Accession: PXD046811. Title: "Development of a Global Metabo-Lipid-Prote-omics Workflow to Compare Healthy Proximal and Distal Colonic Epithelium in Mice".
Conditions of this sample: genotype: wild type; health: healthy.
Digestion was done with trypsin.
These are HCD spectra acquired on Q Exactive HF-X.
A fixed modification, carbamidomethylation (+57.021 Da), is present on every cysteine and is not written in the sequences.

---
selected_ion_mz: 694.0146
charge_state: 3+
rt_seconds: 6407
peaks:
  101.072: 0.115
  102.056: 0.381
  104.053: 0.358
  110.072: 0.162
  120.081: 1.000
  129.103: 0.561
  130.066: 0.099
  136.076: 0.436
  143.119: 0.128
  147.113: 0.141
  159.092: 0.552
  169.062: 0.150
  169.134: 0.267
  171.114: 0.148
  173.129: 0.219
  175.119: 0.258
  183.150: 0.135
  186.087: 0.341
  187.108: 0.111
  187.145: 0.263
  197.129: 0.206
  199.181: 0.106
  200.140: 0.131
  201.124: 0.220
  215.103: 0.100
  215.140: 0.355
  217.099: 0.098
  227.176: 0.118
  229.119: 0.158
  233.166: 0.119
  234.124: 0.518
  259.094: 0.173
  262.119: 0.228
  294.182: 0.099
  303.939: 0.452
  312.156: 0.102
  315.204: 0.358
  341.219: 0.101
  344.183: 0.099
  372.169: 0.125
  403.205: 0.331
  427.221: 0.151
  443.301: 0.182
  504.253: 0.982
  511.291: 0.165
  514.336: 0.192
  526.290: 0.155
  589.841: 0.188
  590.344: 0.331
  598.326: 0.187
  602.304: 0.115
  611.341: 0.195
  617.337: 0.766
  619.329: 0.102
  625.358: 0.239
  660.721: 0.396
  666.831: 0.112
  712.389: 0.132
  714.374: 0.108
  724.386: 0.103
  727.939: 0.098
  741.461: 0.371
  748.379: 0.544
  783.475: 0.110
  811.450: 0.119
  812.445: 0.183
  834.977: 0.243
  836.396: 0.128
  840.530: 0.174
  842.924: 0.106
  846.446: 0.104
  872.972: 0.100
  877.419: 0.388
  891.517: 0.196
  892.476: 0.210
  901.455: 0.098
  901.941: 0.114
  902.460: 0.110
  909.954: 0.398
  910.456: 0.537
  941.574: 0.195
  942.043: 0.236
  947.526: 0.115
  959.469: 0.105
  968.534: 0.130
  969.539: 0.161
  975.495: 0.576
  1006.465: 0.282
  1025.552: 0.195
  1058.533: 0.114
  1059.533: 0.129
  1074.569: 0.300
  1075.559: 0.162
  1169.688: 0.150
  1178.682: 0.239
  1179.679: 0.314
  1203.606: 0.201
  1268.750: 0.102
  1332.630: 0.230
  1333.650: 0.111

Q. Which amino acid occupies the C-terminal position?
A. The residue is arginine (R).

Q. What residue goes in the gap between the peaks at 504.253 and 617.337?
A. The spacing of 113.084 matches leucine or isoleucine (L/I), whose residue mass is 113.084.

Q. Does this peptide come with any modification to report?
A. No, none.

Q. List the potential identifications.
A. NFSLRIDEVEEMLTNNR, probability 0.90

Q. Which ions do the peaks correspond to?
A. 102.056 E immonium, 104.053 M immonium, 120.081 F immonium, 175.119 y1, 234.124 a2, 262.119 b2, 403.205 y3, 504.253 y4, 602.304 b10++, 617.337 y5, 666.831 b11++, 748.379 y6, 846.446 b7, 877.419 y7, 909.954 y15++, 910.456 y15++ isotope, 975.495 b8, 1006.465 y8, 1074.569 b9, 1203.606 b10

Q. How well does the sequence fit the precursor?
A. Expected m/z 694.0091; deviation +7.9 ppm.

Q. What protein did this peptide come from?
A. NADH dehydrogenase [ubiquinone] iron-sulfur protein 2, mitochondrial (Ndufs2, Q91WD5), residues 250 to 266.